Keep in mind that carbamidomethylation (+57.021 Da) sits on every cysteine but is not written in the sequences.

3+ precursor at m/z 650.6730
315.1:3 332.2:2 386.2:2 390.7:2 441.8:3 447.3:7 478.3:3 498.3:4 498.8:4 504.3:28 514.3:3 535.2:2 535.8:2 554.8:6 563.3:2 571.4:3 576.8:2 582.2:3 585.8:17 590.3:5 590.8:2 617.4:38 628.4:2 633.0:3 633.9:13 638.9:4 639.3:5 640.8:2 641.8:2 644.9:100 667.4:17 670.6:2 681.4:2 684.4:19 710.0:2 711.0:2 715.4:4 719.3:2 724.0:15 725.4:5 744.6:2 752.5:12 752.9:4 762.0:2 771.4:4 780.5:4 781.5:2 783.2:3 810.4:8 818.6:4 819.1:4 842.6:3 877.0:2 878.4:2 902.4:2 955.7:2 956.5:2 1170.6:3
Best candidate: SGAVAQGLSAINTYIGDNAK (prob. 99%)
Formula: C83H136N24O30
Theoretical neutral mass: 1948.9854 Da
Share of listed intensity explained: 77%
Bonds covered: 14 of 19
From protein: AprA (aprA, A6YCU7)
Stretches of unproven order: S1-V4, N12-T13, N18-A19
Fragment assignments:
332.2	y3+ +NAK
447.3	y4+ +D
504.3	y5+ +G
617.4	y6+ +I
780.5	y7+ +Y
390.7	y7++
498.3	y9++ +NT
554.8	y10++ +I
590.3	y11++ +A
633.9	y12++ +S
783.2	y15++ +QGL
818.6	y16++ +A
386.2	b5+
514.3	b6+ +Q
571.4	b7+ +G
684.4	b8+ +L
771.4	b9+ +S
478.3	b11++ +AI
1170.6	b13+ +NT
585.8	b13++
724.0	b15++ +YI
752.5	b16++ +G
902.4	b19++ +DNA
667.4	b14++ or b8-NH3+
644.9	precursor-H2O+++
781.5	y7+ isotope

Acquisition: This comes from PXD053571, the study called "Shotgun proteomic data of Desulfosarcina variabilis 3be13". Sampled organism(s): Desulfosarcina variabilis str. Montpellier. Recorded for this sample: strain: 3be13; material: cell pellet. Proteolysis: trypsin. Measurements were performed with Bruker Daltonics amaZon series as the instrument. Expect fragment mass errors of up to 0.5 m/z.